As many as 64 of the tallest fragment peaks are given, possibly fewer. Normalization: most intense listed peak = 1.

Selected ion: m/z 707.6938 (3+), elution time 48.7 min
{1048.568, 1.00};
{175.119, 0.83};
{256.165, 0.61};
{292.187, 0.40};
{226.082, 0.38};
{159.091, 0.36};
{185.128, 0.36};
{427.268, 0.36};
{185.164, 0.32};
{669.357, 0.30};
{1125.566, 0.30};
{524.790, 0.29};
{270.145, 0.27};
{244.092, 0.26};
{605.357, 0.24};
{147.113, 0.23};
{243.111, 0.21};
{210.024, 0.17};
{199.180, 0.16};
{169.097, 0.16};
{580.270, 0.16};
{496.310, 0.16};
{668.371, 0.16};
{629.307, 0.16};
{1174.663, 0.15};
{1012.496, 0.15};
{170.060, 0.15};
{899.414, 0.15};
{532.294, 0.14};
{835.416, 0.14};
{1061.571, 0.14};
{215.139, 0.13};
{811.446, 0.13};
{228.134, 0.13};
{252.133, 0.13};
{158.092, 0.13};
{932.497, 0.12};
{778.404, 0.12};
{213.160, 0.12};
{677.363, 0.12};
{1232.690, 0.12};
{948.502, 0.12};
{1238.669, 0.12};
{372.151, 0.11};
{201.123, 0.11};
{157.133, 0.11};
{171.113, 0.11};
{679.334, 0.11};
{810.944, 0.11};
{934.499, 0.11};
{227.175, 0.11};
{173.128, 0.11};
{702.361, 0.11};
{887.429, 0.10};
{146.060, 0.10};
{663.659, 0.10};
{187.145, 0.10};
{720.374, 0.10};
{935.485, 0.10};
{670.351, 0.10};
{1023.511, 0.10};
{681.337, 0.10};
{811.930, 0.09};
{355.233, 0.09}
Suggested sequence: [Acetyl]-SNQEPATILLIDDHPM[Oxidation]LR [99%]
Modifications: acetylation on the N-terminus and oxidation on M16
Chemical formula: C91H149N25O31S
Explained intensity: 33%
Cleavages seen: 10 of 17
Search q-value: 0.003
Observed mass: 2120.060 Da
Ions assigned:
y1-NH3+ 158.092
y1+ 175.119
b2-H2O+ 226.082
b2+ 244.092
int(PAT-H2O) 252.133
int(PAT) 270.145
b3+ 372.151
y4+ 532.294
y5-CH4SO+ 605.357
y5+ 669.357
y14++ 810.944
y14++ isotope 811.446
b15-NH3++ 835.416
y7+ 899.414
y8+ 1012.496
y9-CH4SO+ 1061.571
y9+ 1125.566
y10-CH4SO+ 1174.663
y10+ 1238.669

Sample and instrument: Proteins were proteolysed with trypsin. Fragmentation: HCD.